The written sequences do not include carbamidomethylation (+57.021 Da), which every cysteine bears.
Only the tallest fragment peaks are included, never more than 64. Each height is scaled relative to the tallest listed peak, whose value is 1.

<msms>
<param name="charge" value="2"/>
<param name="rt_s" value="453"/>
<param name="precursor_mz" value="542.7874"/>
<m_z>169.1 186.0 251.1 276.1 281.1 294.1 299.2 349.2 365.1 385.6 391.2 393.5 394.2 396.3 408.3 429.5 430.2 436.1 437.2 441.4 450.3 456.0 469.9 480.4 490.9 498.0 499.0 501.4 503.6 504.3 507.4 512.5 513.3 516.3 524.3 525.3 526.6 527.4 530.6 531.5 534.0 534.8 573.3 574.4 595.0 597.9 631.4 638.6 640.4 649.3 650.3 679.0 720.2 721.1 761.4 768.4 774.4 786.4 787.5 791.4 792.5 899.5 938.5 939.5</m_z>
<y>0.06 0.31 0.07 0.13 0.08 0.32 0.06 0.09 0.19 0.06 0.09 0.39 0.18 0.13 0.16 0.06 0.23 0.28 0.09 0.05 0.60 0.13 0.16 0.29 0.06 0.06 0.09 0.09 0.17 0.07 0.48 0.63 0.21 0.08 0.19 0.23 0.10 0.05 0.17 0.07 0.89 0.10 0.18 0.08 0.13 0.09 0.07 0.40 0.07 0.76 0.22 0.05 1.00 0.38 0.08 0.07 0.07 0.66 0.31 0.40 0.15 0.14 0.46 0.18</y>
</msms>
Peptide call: ANIHHFAFK
Certainty: 0.99
Mods: none; Precursor mass error: -1.1 ppm; Share of listed intensity explained: 54%; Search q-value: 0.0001; Measured neutral mass: 1083.560 Da; Order not shown by the fragments: none
Peak annotations: 169.1 (b2-NH3), 186.0 (b2), 276.1 (y2-H2O), 281.1 (b3-H2O), 294.1 (y2), 299.2 (b3), 365.1 (y3), 396.3 (b7²⁺), 436.1 (b4), 437.2 (b4 isotope), 450.3 (y7²⁺), 469.9 (b8²⁺), 507.4 (y8²⁺), 534.0 (precursor-H2O²⁺), 573.3 (b5), 574.4 (b5 isotope), 649.3 (y5), 650.3 (y5 isotope), 768.4 (y6-H2O), 774.4 (b7-NH3), 786.4 (y6), 787.5 (y6 isotope), 791.4 (b7), 792.5 (b7 isotope), 899.5 (y7), 938.5 (b8), 939.5 (b8 isotope)

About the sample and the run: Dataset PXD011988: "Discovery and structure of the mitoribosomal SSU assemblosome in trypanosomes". Source organism: Trypanosoma brucei brucei TREU927. Sample details: strain: TREU927; material: affinity-purified mitoribosomal small subunit assembly intermediate. For digestion, trypsin was used. The mass spectrometer used for acquisition was LTQ Orbitrap Elite. The fragment scans are low resolution (about ±0.5 m/z).